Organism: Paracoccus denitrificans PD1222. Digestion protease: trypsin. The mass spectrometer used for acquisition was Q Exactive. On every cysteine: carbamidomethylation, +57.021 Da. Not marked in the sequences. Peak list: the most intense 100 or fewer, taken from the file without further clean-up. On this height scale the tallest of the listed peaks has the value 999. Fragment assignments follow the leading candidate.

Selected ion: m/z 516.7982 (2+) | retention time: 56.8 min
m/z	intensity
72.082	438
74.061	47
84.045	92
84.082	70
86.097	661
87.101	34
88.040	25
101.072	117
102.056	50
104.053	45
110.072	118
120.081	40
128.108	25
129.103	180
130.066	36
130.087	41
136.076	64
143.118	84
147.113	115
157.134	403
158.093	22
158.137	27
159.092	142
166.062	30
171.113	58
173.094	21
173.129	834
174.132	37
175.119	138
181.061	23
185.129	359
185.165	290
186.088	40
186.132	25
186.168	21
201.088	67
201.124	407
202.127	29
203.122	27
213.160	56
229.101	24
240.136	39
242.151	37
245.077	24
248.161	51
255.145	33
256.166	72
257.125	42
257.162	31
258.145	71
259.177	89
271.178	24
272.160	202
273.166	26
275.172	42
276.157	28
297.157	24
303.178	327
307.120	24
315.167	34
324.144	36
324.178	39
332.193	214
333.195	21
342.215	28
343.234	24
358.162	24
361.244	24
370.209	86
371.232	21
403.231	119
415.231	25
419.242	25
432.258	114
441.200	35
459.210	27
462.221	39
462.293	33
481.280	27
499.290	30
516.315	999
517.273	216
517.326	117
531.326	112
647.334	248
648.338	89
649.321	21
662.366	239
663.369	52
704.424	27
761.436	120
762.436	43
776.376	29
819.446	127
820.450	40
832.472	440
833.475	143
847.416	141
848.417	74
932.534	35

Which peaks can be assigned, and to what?
imm. V at 72.08, a1 at 74.06, imm. L/I at 86.10, imm. L/I isotope at 87.10, imm. M at 104.05, internal VA-CO at 143.12, y1-NH3 at 158.09, internal VA at 171.11, a2 at 173.13, a2 isotope at 174.13, y1 at 175.12, b2 at 201.12, b2 isotope at 202.13, internal GSL-H2O at 240.14, y5-H2O++ at 257.16, internal GSL at 258.15, y2-NH3 at 271.18, b3 at 272.16, b3 isotope at 273.17, a4 at 343.23, b4 at 371.23, y4-NH3 at 415.23, y4 at 432.26, y5 at 531.33, y6 at 662.37, y6 isotope at 663.37, y7 at 761.44, y7 isotope at 762.44, y8 at 832.47, y8 isotope at 833.48

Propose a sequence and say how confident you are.
TVAVMVGSLR
Confidence in the match: almost certain
Could also be: none close
Probably mixed in: AIAEPMFPR, 2+, precursor 516.27. Ions: b2 at 185.13, b3 at 256.17, y3 at 419.24, y5 at 647.33, y6 at 776.38, y7 at 847.42